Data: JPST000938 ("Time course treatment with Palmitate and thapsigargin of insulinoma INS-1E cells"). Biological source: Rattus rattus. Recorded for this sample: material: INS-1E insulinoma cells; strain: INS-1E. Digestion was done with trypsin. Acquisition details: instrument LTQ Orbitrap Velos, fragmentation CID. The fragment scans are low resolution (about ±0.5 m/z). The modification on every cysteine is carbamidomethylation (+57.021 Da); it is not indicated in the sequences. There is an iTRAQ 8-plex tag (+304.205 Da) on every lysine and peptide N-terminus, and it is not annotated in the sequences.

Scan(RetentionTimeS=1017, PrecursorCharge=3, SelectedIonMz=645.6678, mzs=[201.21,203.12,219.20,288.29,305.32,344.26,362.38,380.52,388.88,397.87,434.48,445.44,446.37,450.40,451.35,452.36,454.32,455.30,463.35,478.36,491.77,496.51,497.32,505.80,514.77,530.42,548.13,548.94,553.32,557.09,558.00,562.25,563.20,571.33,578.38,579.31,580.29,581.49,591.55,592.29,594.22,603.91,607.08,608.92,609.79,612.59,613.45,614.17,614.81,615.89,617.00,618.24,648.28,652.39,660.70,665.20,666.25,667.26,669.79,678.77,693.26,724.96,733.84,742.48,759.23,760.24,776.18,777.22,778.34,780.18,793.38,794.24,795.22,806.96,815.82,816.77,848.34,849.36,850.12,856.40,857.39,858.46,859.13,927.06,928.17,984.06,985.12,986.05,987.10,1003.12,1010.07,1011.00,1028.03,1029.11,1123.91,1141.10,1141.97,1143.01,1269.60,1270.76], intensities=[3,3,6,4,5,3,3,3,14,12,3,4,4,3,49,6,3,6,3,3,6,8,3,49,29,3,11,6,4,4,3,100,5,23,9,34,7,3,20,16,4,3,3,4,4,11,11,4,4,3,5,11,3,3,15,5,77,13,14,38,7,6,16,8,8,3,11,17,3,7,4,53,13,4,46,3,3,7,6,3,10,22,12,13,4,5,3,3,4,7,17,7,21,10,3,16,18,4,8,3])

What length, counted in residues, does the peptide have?
12 residues in total.

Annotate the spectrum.
y1	451.35
y2	579.31
y3	666.25
y4	794.24
y4 2+	397.87
y7 2+	578.38
b4	693.26
b5	780.18
b6	927.06
b7	1028.03
b7 2+	514.77
b8 2+	571.33
b10 2+	678.77
y4-H2O	776.18
y4-NH3	777.22
b7-H2O 2+	505.80
b10-H2O 2+	669.79
b11-H2O 2+	733.84
b8-H2O 2+ or y2-NH3	562.25
y1 isotope	452.36
y2 isotope	580.29
y3 isotope	667.26
y4-NH3 isotope	778.34
y4 isotope	795.22
b6 isotope	928.17
b7 isotope	1029.11

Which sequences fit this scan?
GTDDSM[Oxidation]TLQSQK [firm]

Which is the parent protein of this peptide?
18 kDa Sin3-associated polypeptide (Sap18, A0ABK0LBN4, Rattus norvegicus), residues 136 to 147; it is shared, with other genes numbering 1.

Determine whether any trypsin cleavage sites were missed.
None were missed.

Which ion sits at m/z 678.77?
That peak, m/z 678.77, is b10 2+: the first 10 residues (GTDDSMTLQS), charge 2+.